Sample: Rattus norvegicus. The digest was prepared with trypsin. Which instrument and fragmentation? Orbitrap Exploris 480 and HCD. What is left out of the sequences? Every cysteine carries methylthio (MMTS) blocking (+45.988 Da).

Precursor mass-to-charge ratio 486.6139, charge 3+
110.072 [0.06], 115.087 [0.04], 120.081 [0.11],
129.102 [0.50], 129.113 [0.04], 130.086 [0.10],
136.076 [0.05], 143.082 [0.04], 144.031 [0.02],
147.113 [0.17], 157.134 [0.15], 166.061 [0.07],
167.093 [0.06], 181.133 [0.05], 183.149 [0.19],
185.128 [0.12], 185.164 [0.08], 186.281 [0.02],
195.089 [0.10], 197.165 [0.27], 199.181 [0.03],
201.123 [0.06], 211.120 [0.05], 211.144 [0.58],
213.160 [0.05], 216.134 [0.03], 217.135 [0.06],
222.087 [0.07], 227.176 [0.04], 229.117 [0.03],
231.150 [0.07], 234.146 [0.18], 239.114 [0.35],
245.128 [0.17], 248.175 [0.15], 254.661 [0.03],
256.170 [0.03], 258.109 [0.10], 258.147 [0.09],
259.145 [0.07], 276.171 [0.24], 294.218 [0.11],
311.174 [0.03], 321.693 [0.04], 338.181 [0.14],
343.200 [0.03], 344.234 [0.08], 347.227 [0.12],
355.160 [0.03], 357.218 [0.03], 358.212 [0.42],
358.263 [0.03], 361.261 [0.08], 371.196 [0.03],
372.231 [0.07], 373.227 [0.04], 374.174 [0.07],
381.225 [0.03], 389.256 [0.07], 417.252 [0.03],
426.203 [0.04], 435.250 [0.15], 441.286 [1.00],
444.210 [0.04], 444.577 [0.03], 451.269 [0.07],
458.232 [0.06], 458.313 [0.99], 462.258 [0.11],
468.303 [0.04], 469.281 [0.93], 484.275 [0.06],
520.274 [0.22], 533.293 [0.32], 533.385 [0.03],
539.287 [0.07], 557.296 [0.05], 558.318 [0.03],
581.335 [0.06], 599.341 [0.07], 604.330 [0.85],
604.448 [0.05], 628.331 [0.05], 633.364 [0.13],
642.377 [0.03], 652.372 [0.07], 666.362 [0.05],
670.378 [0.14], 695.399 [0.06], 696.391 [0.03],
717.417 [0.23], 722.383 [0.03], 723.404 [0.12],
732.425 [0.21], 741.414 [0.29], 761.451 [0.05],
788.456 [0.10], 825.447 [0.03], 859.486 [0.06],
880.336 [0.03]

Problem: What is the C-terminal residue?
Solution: Lysine (K).

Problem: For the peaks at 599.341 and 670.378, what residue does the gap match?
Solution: The match is alanine (A): gap 71.037, residue mass 71.037.

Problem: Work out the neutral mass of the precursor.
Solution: Neutral mass: 1456.820 Da; formula: (m/z − 1.00728) × 3.

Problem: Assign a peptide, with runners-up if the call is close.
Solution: EKDILAAIAADLSK
Confidence in the match: 99%
Not ruled out: -

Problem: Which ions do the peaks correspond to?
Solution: y6 (604.330); y1-H2O (129.102); y5 (533.293); b7 (741.414); y7 (717.417); y2 (234.146); y1 (147.113); b6 (670.378); y3 (347.227); b7-H2O (723.404); y4 (462.258); y8 (788.456); y1-NH3 (130.086); int(AAD) (258.109); b2 (258.147); b5 (599.341); b6-H2O (652.372); y9 (859.486); b5-H2O (581.335); b3-H2O (355.160); int(IAAD) (371.196); y2-H2O (216.134)